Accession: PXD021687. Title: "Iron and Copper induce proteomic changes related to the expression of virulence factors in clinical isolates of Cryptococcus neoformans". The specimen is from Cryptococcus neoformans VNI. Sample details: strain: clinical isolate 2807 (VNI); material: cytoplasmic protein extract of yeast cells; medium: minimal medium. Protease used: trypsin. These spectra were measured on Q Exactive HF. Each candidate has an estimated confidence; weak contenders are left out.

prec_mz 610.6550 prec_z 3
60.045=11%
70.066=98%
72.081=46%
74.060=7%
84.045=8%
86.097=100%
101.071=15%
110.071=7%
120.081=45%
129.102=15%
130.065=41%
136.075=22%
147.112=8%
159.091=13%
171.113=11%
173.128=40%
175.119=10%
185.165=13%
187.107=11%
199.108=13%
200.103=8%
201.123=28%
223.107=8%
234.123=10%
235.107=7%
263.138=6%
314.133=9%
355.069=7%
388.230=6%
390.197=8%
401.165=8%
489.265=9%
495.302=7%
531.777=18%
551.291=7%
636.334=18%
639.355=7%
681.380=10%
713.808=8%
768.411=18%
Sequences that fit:
* ARLPGWSPTDIFVNEK, probability 90%
Chemical formula: C84H128N22O24
Theoretical neutral mass: 1828.9472 Da
Precursor mass error: -2.2 ppm
Matched intensity: 65%
Cleavages seen: 7 of 15
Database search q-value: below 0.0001
Protein's organism: Cryptococcus neoformans
Order not shown by the fragments: A1-G5, P8-I11, N14-E15
Peak labels:
| m/z | ion |
|---|---|
| 147.112 | y1+ |
| 74.060 | y1++ |
| 390.197 | y3+ |
| 489.265 | y4+ |
| 636.334 | y5+ |
| 531.777 | y9++ |
| 495.302 | b5+ |
| 681.380 | b6+ |
| 768.411 | b7+ |
| 129.102 | y1-H2O+ |
| 171.113 | internal-PT-CO |
| 199.108 | internal-PT |
| 314.133 | internal-PTD |
| 401.165 | internal-SPTD |
| 60.045 | immonium S |
| 70.066 | immonium P |
| 72.081 | immonium V |
| 84.045 | immonium E-H2O |
| 86.097 | immonium L/I |
| 120.081 | immonium F |
| 159.091 | immonium W |